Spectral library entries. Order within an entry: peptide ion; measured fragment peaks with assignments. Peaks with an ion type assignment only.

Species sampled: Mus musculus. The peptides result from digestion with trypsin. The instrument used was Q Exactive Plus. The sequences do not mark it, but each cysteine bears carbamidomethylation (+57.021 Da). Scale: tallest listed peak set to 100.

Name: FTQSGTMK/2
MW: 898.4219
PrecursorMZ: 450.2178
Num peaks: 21
101.071 13 imm(Q)
104.053 11 imm(M)
120.081 100 imm(F)
129.102 44 y1-H2O
130.086 22 y1-NH3
147.112 31 y1
212.103 4 internal-TQ-H2O
221.128 38 a2
230.113 3 internal-TQ
231.114 6 b2-H2O
249.122 10 b2
278.153 8 y2
317.154 5 y6-H2O++
376.684 4 y7++
436.221 7 y4
441.212 4 prec-H2O++
523.253 28 y5
633.301 11 y6-H2O
634.285 31 y6-NH3
651.311 28 y6
752.359 35 y7
Certainty: near certain, 99%